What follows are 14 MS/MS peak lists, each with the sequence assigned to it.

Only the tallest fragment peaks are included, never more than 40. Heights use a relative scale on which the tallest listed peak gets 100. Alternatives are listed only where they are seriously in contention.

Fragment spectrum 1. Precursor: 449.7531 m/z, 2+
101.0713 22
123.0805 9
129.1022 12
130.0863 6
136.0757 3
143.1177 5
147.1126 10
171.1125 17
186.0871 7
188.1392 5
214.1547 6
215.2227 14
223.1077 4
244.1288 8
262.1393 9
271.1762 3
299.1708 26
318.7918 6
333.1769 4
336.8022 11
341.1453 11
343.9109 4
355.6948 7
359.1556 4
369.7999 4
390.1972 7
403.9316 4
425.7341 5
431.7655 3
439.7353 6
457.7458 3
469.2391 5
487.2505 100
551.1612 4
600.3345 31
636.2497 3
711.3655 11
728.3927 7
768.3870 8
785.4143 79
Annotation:
Q immonium 101.0713
y1-H2O 129.1022
y1-NH3 130.0863
a2 143.1177
y1 147.1126
b2 171.1125
int GQ 186.0871
y5++ 244.1288
a3 271.1762
b3 299.1708
y3 333.1769
int PGGE 341.1453
y7-H2O++ 355.6948
y4 390.1972
y5-H2O 469.2391
y5 487.2505
y6 600.3345
y7-NH3 711.3655
y7 728.3927
y8-NH3 768.3870
y8 785.4143
Ranked matches:
- IGQLPGGEK (confidence 0.99)

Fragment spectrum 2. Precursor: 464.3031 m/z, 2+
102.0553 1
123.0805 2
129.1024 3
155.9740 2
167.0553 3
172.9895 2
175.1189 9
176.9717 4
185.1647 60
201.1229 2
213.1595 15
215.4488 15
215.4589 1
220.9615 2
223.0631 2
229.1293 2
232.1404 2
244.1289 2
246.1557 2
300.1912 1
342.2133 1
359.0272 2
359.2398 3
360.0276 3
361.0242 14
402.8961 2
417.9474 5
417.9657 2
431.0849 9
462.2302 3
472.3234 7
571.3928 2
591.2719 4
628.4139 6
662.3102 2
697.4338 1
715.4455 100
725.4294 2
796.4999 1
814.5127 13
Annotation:
y1 175.1189
a2 185.1647
b2 213.1595
y2-NH3 229.1293
int VSG 244.1289
y2 246.1557
b3 300.1912
y3-NH3 342.2133
y3 359.2398
y4 472.3234
y5 571.3928
y6 628.4139
y7-H2O 697.4338
y7 715.4455
y8-H2O 796.4999
y8 814.5127
Ranked matches:
- IVSGVILAR (confidence 0.99)

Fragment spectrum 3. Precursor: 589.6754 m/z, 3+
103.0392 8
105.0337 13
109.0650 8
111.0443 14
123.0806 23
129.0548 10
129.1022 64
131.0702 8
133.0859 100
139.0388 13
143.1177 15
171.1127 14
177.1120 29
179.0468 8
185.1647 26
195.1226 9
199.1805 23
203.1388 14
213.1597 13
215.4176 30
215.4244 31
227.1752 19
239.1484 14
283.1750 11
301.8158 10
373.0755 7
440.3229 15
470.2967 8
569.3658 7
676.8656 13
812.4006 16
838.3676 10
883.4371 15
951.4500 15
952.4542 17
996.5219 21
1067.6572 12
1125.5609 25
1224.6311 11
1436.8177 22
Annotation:
a2 185.1647
y2 203.1388
b2 213.1597
b4 440.3229
b5 569.3658
y11-H2O 996.5219
b10 1067.6572
b14 1436.8177
Ranked matches:
- IVKVELATGRPGTNAGLA (confidence 0.90)

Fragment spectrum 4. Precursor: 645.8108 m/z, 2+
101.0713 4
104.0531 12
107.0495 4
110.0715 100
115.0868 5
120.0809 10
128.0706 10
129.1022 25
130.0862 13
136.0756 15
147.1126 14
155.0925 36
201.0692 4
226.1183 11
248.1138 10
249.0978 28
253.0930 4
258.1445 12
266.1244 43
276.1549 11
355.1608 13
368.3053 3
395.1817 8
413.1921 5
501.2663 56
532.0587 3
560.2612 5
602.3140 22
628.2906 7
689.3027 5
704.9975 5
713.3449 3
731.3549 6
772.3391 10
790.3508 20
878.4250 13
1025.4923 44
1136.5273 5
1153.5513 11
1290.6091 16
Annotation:
Q immonium 101.0713
H immonium 110.0715
F immonium 120.0809
y1-H2O 129.1022
y1-NH3 130.0862
y1 147.1126
int PQ 226.1183
b2-H2O 248.1138
b2-NH3 249.0978
y2-H2O 258.1445
b2 266.1244
y2 276.1549
int PQE 355.1608
b3-H2O 395.1817
b3 413.1921
y4 501.2663
b4 560.2612
y5 602.3140
b5 689.3027
y6-H2O 713.3449
y6 731.3549
b6-H2O 772.3391
b6 790.3508
y7 878.4250
y8 1025.4923
y9-NH3 1136.5273
y9 1153.5513
parent 1290.6091
Ranked matches:
- HQFFETPQEK (confidence 0.99)

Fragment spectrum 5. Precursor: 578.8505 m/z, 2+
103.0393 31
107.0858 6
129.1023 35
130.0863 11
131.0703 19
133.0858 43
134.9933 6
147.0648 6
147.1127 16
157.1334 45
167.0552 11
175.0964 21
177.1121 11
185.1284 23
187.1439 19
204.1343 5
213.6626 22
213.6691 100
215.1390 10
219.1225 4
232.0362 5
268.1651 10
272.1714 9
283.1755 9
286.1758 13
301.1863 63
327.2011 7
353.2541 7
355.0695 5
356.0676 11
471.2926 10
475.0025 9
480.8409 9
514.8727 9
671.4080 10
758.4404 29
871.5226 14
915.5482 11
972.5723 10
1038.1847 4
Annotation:
y1-H2O 129.1023
y1-NH3 130.0863
y1 147.1127
a2 157.1334
b2 185.1284
y2 204.1343
b3-H2O 268.1651
y3-H2O 283.1755
b3 286.1758
y3 301.1863
y7-H2O++ 327.2011
y5 471.2926
y7 671.4080
y8 758.4404
y9 871.5226
y10 972.5723
Ranked matches:
- ALTISTVGLPGK (confidence 0.99)

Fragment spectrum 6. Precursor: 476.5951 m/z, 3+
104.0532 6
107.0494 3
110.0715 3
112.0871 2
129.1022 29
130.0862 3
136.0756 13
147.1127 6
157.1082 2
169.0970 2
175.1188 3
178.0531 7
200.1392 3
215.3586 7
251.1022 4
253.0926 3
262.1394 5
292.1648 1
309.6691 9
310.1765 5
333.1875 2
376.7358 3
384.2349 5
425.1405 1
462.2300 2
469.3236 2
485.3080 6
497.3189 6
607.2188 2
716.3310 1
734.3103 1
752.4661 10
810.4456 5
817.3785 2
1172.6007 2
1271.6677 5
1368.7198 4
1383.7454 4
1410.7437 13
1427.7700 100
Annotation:
R-NH3 immonium 112.0871
y1-H2O 157.1082
y1 175.1188
y5++ 309.6691
y3 333.1875
b3 384.2349
y4 462.2300
a4 469.3236
b4 497.3189
y6-NH3 716.3310
b7 810.4456
y7-NH3 817.3785
y10 1172.6007
y11 1271.6677
parent 1427.7700
Ranked matches:
- RVQLPTDRETGR (confidence 0.90)

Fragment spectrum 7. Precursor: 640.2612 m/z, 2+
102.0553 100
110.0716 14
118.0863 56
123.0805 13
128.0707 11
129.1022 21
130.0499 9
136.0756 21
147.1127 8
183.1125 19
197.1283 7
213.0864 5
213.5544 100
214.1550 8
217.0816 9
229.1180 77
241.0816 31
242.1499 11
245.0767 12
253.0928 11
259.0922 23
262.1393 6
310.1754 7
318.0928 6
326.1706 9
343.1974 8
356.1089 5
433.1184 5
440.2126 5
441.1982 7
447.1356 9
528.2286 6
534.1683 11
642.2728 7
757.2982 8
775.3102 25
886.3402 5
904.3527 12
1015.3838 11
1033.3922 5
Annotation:
E immonium 102.0553
y1 118.0863
a2 214.1550
y2-H2O 229.1180
b2 242.1499
int DSD 318.0928
b3-NH3 326.1706
b3 343.1974
int DSDD 433.1184
b4-H2O 440.2126
b4-NH3 441.1982
int SDDE 447.1356
b5-NH3 528.2286
b6-H2O 642.2728
b7-H2O 757.2982
b7 775.3102
b8-H2O 886.3402
b8 904.3527
b9-H2O 1015.3838
b9 1033.3922
Ranked matches:
- QITDSDDEEEV (confidence 0.99)

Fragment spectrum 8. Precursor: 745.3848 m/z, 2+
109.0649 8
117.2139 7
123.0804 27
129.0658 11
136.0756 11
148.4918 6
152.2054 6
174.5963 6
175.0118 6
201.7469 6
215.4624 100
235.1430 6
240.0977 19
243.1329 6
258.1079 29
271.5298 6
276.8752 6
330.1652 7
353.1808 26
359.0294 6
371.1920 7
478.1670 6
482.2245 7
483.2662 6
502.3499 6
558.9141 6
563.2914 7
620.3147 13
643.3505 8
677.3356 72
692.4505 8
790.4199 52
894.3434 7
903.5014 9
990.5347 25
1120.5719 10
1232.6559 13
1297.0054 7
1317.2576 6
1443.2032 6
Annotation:
Y immonium 136.0756
b2-H2O 240.0977
int LE 243.1329
b2 258.1079
int LES 330.1652
b3-H2O 353.1808
b3 371.1920
b4-H2O 482.2245
y4 563.2914
y5 620.3147
y6 677.3356
y7 790.4199
y8 903.5014
y9 990.5347
y11 1232.6559
Ranked matches:
- EQLESLLGGPQYR (confidence 0.99)

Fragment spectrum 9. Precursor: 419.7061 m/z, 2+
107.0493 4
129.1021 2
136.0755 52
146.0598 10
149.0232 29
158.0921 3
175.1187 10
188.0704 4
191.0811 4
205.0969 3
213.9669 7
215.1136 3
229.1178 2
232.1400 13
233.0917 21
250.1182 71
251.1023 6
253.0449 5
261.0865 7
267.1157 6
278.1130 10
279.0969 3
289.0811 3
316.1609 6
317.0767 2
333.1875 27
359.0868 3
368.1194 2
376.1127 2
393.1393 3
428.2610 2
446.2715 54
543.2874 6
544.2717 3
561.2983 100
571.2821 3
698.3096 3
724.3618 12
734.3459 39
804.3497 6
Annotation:
Y immonium 136.0755
y1-NH3 158.0921
y1 175.1187
y2-NH3 215.1136
int DL 229.1178
y2 232.1400
a2 250.1182
int YD-CO 251.1023
b2-NH3 261.0865
b2 278.1130
int YD 279.0969
y3-NH3 316.1609
y3 333.1875
b3-NH3 376.1127
b3 393.1393
y4-H2O 428.2610
y4 446.2715
y5-H2O 543.2874
y5-NH3 544.2717
y5 561.2983
y6 724.3618
Ranked matches:
- NYDLTGR (confidence 0.99)

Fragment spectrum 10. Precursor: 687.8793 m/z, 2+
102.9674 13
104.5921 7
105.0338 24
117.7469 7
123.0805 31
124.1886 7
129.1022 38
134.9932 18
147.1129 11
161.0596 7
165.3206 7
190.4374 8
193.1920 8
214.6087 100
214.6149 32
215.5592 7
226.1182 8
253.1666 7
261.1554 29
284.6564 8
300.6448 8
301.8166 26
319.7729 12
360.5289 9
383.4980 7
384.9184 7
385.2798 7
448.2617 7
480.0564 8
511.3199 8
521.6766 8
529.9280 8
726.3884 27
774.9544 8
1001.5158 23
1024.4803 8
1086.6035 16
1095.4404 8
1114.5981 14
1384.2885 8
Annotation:
y1-H2O 129.1022
y1 147.1129
b2-NH3 253.1666
y2 261.1554
b6 726.3884
b8 1001.5158
a9 1086.6035
b9 1114.5981
Ranked matches:
- LRLNNDFQLNK (confidence 0.90)

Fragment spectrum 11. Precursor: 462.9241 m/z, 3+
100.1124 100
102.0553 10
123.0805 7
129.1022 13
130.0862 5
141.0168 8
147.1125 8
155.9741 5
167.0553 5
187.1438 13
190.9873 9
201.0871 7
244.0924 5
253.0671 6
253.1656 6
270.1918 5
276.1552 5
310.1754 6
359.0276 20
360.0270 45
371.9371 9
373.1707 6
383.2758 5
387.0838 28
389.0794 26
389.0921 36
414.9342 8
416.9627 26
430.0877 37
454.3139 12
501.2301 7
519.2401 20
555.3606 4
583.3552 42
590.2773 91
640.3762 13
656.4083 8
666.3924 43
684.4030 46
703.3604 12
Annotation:
E immonium 102.0553
y1-H2O 129.1022
y1-NH3 130.0862
y1 147.1125
int AE 201.0871
int EN 244.0924
b2-NH3 253.1656
b2 270.1918
y2 276.1552
y3-NH3 373.1707
b3 383.2758
b4 454.3139
y4-H2O 501.2301
y4 519.2401
a5 555.3606
b5 583.3552
y5 590.2773
a6 656.4083
b6-H2O 666.3924
b6 684.4030
y6 703.3604
Ranked matches:
- IRIAETLAENEK (confidence 0.99)

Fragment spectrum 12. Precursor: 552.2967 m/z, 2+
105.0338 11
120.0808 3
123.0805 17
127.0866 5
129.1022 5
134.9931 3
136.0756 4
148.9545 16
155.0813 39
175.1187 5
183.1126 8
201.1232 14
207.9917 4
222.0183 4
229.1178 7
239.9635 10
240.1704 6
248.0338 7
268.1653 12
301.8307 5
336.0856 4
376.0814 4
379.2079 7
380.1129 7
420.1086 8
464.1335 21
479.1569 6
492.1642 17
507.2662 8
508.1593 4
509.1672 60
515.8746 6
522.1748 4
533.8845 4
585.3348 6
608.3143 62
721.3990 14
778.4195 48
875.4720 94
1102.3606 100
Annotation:
F immonium 120.0808
y1 175.1187
a2 201.1232
b2 229.1178
int PGI 268.1653
y3 379.2079
y4 507.2662
y5 608.3143
y6 721.3990
y7 778.4195
y8 875.4720
Ranked matches:
- LDPGITQGFR (confidence 0.99)

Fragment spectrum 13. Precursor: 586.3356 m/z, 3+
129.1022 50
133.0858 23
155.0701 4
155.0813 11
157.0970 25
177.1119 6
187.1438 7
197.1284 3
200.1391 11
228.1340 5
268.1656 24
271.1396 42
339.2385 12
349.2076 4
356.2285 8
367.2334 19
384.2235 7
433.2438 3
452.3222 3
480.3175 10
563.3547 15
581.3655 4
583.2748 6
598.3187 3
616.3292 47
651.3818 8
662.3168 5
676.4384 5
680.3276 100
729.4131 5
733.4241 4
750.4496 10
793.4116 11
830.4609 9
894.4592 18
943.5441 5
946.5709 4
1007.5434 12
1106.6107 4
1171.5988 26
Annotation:
a2 129.1022
int PG 155.0813
b2 157.0970
int NL-CO 200.1391
int NL 228.1340
int LPG 268.1656
b3 271.1396
y3 349.2076
a4 356.2285
int PGLV 367.2334
b4 384.2235
int PGLVL 480.3175
int PGLVLT 581.3655
y5 583.2748
y6-CH4SO 616.3292
b7 651.3818
y6-H2O 662.3168
y6 680.3276
y7-CH4SO 729.4131
b8-NH3 733.4241
b8 750.4496
y7 793.4116
y8-CH4SO 830.4609
y8 894.4592
y9-CH4SO 943.5441
b10-H2O 946.5709
y9 1007.5434
y10 1106.6107
Ranked matches:
- GVNLPGLVLTLPSM(ox)TTK (confidence 0.99)

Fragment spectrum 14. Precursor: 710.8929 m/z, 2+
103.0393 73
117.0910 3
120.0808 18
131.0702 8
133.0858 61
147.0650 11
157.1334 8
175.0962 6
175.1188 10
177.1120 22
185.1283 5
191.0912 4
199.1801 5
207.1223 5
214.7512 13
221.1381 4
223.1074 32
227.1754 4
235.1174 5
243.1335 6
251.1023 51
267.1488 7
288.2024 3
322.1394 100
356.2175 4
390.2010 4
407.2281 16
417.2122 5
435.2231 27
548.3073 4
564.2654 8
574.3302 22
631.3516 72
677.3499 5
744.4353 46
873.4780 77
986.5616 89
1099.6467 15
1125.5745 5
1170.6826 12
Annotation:
int AI-CO 157.1334
y1 175.1188
int AI 185.1283
int II-CO 199.1801
a2 223.1074
int II 227.1754
int IE 243.1335
b2 251.1023
y2 288.2024
b3 322.1394
int IIE 356.2175
a4 407.2281
b4-H2O 417.2122
b4 435.2231
b5 548.3073
y5 574.3302
y6 631.3516
b6 677.3499
y7 744.4353
y8 873.4780
y9 986.5616
y10 1099.6467
y11 1170.6826
Ranked matches:
- SYAIIEIGGTQIR (confidence 0.99)

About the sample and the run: The material is from Synechocystis sp. PCC 6803. The study combined ribosome profiling and deep proteomics to identify nested genes in the cyanobacterium Synechocystis sp. PCC 6803. FLAG-tagged proteins, including nested-gene products and their host-gene products, with sfGFP-FLAG as control, were expressed from a rhamnose-inducible plasmid and subjected to anti-FLAG co-immunoprecipitation in triplicate. Proteolytic enzyme: trypsin. Tandem mass spectra were obtained on Q Exactive HF. The software merged each recognised isotope cluster into one peak at charge 1.